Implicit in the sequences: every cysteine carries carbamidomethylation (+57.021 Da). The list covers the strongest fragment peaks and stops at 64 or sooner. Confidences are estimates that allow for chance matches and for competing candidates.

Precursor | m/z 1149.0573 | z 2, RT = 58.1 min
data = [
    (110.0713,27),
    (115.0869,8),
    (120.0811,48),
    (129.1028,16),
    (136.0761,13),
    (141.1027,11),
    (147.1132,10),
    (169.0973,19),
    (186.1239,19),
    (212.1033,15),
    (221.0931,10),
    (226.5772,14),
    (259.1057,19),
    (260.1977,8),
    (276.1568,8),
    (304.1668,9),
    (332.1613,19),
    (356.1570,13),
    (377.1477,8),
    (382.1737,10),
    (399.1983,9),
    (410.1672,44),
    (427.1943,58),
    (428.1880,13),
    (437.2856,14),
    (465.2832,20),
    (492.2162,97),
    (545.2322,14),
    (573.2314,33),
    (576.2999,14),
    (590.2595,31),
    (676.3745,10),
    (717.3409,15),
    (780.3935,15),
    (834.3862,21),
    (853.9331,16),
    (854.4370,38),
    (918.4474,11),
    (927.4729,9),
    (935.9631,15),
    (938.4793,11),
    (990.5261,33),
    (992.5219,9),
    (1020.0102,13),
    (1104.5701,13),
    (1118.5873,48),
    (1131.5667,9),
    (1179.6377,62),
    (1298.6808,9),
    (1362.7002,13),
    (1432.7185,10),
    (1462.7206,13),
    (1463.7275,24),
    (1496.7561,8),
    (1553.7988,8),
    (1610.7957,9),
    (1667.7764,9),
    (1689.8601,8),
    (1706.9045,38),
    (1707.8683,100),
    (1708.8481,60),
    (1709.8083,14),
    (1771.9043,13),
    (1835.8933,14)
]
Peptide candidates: unidentified
Observed mass: 2296.100 Da

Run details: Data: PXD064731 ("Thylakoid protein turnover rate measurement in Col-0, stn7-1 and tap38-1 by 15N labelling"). In terms of species, the sample is from Arabidopsis thaliana. enzyme=trypsin. The peptide ions were fragmented by HCD; the mass spectrometer was Orbitrap Exploris 240.